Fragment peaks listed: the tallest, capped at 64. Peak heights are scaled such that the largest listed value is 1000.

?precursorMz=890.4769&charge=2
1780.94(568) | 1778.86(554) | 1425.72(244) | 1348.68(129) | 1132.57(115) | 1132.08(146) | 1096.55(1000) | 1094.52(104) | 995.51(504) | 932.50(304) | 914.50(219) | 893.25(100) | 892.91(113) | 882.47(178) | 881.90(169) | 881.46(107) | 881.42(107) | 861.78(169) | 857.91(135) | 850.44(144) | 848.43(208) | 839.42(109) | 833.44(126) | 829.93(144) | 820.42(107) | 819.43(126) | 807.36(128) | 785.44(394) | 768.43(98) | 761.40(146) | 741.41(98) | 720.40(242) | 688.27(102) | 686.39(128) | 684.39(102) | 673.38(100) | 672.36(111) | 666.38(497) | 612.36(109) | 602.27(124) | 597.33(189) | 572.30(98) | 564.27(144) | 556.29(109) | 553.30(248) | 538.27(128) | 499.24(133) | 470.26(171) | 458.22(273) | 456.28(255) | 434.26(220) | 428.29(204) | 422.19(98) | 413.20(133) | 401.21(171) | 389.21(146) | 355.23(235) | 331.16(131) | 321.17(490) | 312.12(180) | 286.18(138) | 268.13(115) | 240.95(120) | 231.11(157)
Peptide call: GIAITDLTFEN(deam)GLISSK
P(correct): 0.70
Next best: nothing close
Annotated peaks:
- y3, 321.17
- y4, 434.26
- y8, 848.43
- y9, 995.51
- y10, 1096.55
- y13, 1425.72
- b4, 355.23
- b5, 456.28
- b7, 684.39
- b8, 785.44
- b9, 932.50
- y14-17^2, 761.40
- b6-18, 553.30
- b7-18, 666.38
- b9-18, 914.50
- a5, 428.29
- p-18^2, 881.46
- int(AIT), 286.18

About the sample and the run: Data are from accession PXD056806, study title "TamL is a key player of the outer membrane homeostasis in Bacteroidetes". This one is from Flavobacterium johnsoniae. The sample: medium: CYE medium. Protease for the digest: trypsin. Note that the instrument was timsTOF Pro.